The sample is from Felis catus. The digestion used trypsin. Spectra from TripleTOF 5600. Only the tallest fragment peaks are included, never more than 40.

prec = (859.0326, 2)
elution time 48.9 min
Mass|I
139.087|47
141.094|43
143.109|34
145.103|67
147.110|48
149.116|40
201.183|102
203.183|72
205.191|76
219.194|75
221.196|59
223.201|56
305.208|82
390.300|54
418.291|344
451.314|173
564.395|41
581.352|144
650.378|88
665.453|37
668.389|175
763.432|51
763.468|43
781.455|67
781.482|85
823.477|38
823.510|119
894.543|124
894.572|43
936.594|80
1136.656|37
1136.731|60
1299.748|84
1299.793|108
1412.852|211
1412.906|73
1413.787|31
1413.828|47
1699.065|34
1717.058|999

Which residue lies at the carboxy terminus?
Lysine (K).

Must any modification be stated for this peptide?
Yes. What should be reported: an iTRAQ 8-plex tag on the N-terminus and an iTRAQ 8-plex tag on K10.

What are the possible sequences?
[iTRAQ8plex]-LYSILGTTLK[iTRAQ8plex] (prob. 0.99)

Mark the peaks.
451.314 is y1, 564.395 is y2, 665.453 is y3, 823.510 is y5, 936.594 is y6, 1136.731 is y8, 1299.793 is y9, 418.291 is b1, 581.352 is b2, 668.389 is b3, 781.482 is b4, 894.572 is b5, 650.378 is b3-H2O, 763.468 is b4-H2O, 390.300 is a1, 1717.058 is precursor, 305.208 is whole tag